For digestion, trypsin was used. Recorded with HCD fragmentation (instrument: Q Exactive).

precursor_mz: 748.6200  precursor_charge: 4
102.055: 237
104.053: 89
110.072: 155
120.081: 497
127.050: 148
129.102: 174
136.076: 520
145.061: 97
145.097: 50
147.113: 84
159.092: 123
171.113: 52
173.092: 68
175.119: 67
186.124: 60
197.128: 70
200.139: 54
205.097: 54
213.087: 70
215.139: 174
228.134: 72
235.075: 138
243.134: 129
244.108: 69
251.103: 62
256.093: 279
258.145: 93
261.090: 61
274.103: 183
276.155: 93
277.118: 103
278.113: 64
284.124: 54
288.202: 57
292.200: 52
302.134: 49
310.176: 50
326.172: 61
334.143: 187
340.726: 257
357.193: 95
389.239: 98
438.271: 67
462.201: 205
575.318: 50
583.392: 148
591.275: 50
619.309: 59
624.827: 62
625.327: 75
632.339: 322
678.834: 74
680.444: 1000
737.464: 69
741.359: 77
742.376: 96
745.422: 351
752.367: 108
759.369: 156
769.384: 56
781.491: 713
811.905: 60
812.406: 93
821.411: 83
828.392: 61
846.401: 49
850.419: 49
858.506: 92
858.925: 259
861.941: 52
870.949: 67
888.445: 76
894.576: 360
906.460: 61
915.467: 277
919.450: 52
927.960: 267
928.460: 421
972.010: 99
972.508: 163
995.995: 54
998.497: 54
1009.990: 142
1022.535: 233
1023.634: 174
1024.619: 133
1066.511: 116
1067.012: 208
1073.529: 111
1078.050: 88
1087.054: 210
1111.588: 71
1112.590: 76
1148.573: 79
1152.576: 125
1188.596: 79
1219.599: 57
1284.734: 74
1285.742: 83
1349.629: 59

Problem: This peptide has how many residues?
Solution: Residues: 27.

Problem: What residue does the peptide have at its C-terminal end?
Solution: K = lysine.

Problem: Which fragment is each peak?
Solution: [(102.055, "Imm-E"), (104.053, "Imm-M"), (110.072, "Imm-H"), (120.081, "Imm-F"), (127.050, "b2-H2O"), (129.102, "y1-H2O"), (136.076, "Imm-Y"), (145.061, "b2"), (147.113, "y1"), (256.093, "b3-H2O"), (274.103, "b3"), (284.124, "internal ETA-H2O"), (302.134, "internal ETA"), (310.176, "y2"), (438.271, "y3"), (678.834, "y12^2+"), (752.367, "y13^2+"), (858.925, "y15^2+"), (906.460, "y8-H2O"), (915.467, "y16^2+"), (972.010, "y17^2+"), (972.508, "y17^2+ isotope"), (1022.535, "y18^2+"), (1078.050, "y19-H2O^2+"), (1087.054, "y19^2+"), (1148.573, "y10"), (1152.576, "y20^2+"), (1219.599, "y11")]

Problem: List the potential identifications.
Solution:
- GSELETAMETLINVFHAHSGKEGDKYK: 99%
Likely co-fragmented peptide: GKQEAHFSLIHYAGTVDYNILGWLEK, charge 4, m/z 748.14; its peaks: b2 186.124, y2 276.155, y3 389.239, y4 575.318, y5 632.339, y6 745.422, y7 858.506, b10 1111.588